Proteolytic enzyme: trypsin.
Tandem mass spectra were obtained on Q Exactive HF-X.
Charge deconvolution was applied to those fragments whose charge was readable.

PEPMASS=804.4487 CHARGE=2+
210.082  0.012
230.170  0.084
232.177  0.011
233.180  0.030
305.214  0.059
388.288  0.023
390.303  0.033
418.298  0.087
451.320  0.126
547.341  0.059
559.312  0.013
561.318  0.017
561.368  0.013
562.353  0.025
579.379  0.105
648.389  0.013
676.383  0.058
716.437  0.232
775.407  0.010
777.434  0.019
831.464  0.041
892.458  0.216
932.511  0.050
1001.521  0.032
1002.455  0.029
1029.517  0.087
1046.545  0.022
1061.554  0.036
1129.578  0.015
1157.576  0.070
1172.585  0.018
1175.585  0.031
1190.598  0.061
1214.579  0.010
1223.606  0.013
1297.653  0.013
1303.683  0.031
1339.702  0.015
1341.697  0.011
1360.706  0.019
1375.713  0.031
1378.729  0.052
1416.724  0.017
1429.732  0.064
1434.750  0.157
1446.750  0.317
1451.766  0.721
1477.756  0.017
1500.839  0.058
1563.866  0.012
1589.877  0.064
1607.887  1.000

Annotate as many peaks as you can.
451.320 y1 +K(+304.21)
579.379 y2 +Q
716.437 y3 +H
831.464 y4 +D
932.511 y5 +T
1061.554 y6 +E
1190.598 y7 +E
418.298 b1 +(+304.21)-L
547.341 b2 +E
676.383 b3 +E
777.434 b4 +T
892.458 b5 +D
1029.517 b6 +H
1157.576 b7 +Q
561.368 y2-H2O
562.353 y2-NH3
1172.585 y7-H2O
390.303 a1
648.389 a3
1001.521 a6
1129.578 a7
1607.887 precursor
305.214 whole tag

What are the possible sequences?
(+304.21)-LEETDHQK(+304.21)
Confidence: near certain

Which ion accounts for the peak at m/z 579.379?
For m/z 579.379, the assignment is y2: the last 2 residues (QK), charge 1+.

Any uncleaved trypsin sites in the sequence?
There are none.

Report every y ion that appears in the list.
y1, y2, y3, y4, y5, y6 and y7.